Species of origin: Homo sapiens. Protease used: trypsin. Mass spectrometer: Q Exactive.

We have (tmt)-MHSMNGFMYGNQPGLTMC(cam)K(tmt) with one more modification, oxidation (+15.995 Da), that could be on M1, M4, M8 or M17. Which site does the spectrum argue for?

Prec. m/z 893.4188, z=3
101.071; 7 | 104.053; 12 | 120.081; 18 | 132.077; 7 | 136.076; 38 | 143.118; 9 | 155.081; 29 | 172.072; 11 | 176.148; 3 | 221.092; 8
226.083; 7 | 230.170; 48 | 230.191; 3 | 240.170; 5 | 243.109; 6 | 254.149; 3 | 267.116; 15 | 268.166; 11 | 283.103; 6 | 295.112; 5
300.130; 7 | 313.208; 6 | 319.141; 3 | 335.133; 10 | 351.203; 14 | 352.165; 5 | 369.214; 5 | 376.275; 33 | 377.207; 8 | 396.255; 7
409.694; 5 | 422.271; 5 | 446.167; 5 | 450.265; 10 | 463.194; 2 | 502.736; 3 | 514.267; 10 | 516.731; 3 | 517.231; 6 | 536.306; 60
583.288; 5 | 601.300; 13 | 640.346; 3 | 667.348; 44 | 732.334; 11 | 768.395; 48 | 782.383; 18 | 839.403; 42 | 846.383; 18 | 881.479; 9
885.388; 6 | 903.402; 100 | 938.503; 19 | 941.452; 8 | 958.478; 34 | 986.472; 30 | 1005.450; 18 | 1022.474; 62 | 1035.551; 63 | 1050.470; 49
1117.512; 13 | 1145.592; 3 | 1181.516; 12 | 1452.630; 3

site: M1 | peptide: (tmt)-M(ox)HSMNGFMYGNQPGLTMC(cam)K(tmt). Take b1 at 377.207, b2 at 514.267 and b3 at 601.300: this evidence fits M1 and not M4. A modification at M1 accounts for b5 at 846.383, b6 at 903.402 and b7 at 1050.470, whereas one at M8 does not. The assignment to M1 agrees with b6 at 903.402, y7 at 1035.551 and b7 at 1050.470, while the assignment to M17 does not.

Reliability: secure, 99%
Explained peaks:
376.275 → y1
536.306 → y2
667.348 → y3
768.395 → y4
881.479 → y5
938.503 → y6
1035.551 → y7
377.207 → b1
514.267 → b2
601.300 → b3
732.334 → b4
846.383 → b5
903.402 → b6
1050.470 → b7
1181.516 → b8
1145.592 → y8-H2O
450.265 → b2-CH4SO
583.288 → b3-H2O
782.383 → b5-CH4SO
839.403 → b6-CH4SO
885.388 → b6-H2O
986.472 → b7-CH4SO
516.731 → b7-H2O²⁺
517.231 → b7-NH3²⁺
1117.512 → b8-CH4SO
1022.474 → a7
155.081 → internal-PG
172.072 → internal-NG
221.092 → internal-YG
243.109 → internal-NQ
267.116 → internal-MY-CO
268.166 → internal-PGL
295.112 → internal-MY
300.130 → internal-GNQ
319.141 → internal-NGF
335.133 → internal-YGN
369.214 → internal-PGLT
463.194 → internal-YGNQ
101.071 → immonium Q
104.053 → immonium M
120.081 → immonium F
136.076 → immonium Y
230.170 → tag ion